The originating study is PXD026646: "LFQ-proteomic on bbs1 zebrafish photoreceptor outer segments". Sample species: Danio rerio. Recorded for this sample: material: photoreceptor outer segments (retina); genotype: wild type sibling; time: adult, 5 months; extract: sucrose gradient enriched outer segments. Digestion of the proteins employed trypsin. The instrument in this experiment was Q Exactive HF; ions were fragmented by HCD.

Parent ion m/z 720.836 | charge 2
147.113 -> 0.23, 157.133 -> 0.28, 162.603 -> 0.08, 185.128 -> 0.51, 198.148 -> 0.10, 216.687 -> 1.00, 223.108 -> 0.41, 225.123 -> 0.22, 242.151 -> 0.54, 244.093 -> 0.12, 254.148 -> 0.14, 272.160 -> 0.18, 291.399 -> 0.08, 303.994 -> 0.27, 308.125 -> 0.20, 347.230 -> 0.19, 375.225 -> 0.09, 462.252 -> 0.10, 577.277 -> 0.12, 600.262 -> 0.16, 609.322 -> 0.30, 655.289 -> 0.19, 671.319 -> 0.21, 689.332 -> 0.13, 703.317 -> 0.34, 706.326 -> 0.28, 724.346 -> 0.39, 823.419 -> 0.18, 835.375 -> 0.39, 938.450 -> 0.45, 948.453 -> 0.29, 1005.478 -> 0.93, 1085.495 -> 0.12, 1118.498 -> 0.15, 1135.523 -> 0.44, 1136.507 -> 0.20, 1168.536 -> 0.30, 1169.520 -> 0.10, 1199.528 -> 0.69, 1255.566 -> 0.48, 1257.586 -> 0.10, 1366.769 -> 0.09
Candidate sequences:
* LQNM[Oxidation]DVDFDSIK [confident, 99%]
Mods: oxidation on M4 | Monoisotopic mass: 1439.6602 Da | Explained intensity: 36% | Protein's organism: Danio rerio | Observed mass: 1439.657 Da | Order not fixed by the main ion series: L1-Q2, S10-I11
Peak labels: 147.113 y1; 225.123 b2-NH3; 242.151 b2; 347.230 y3; 462.252 y4; 600.262 y10++; 609.322 y5; 655.289 y11-H2O++; 724.346 y6; 823.419 y7; 938.450 y8; 1085.495 y9; 1135.523 y10-CH4SO; 1199.528 y10